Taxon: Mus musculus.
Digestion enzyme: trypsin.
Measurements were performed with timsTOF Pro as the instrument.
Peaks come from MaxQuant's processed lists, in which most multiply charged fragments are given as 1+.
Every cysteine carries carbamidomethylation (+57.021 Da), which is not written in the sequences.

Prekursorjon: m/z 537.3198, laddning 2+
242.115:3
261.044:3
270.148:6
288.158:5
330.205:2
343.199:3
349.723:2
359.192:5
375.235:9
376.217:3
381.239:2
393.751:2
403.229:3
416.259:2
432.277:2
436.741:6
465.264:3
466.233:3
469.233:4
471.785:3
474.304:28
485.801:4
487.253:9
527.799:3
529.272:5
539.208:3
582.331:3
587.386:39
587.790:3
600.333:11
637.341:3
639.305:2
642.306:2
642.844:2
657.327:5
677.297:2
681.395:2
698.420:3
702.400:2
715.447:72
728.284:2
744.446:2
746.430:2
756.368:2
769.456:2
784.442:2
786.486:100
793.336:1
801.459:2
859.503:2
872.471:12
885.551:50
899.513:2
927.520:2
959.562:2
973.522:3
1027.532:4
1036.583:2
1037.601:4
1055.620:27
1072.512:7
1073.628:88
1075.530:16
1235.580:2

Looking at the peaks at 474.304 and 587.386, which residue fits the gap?
Gap 113.082: leucine or isoleucine (L/I), residue mass 113.084.

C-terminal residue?
Arginine, written R.

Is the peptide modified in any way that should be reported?
Modified: yes (lactylation on K8).

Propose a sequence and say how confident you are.
STVAQLVK[+72.0211]R (confidence 0.90)

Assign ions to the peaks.
- 375.235: y2
- 474.304: y3
- 587.386: y4
- 715.447: y5
- 786.486: y6
- 393.751: y6²⁺
- 885.551: y7
- 288.158: b3
- 359.192: b4
- 487.253: b5
- 600.333: b6
- 899.513: b8
- 698.420: y5-NH3
- 769.456: y6-NH3
- 270.148: b3-H2O
- 469.233: b5-H2O
- 582.331: b6-H2O
- 681.395: b7-H2O
- 1073.628: prec